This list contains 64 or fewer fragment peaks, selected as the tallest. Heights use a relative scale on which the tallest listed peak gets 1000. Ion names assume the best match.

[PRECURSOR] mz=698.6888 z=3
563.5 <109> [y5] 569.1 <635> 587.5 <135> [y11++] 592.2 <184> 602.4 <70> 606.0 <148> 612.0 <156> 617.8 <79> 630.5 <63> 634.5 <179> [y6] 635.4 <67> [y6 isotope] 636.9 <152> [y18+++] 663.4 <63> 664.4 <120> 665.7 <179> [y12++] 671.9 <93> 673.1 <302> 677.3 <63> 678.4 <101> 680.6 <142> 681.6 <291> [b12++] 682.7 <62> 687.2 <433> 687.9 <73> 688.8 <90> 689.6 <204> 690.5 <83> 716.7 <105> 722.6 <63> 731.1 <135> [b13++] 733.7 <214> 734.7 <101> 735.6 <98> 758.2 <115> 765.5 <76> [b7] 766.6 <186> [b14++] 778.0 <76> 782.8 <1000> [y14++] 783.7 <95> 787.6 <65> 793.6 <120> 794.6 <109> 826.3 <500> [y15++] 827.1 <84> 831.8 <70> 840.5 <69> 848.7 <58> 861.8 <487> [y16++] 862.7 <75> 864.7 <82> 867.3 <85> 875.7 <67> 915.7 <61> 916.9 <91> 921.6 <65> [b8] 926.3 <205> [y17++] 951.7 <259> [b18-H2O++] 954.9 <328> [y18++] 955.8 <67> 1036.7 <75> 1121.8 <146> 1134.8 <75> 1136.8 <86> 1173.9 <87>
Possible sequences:
1) WGEASPHRPVEDVAFAVAR | very strong, 99%
Elemental formula: C94H140N28O27 | Monoisotopic mass: 2093.0443 Da | Error: +0.1 ppm | Backbone bonds with an ion: 10 of 18 | Order taken from the database: P6-H7, P9-D12, F15-R19

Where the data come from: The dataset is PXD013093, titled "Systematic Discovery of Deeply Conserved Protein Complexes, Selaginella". Source organism: Selaginella moellendorffii. The proteins were cleaved with trypsin. Note that the instrument was Orbitrap Fusion Lumos. Fragment m/z values are accurate only to about 0.5.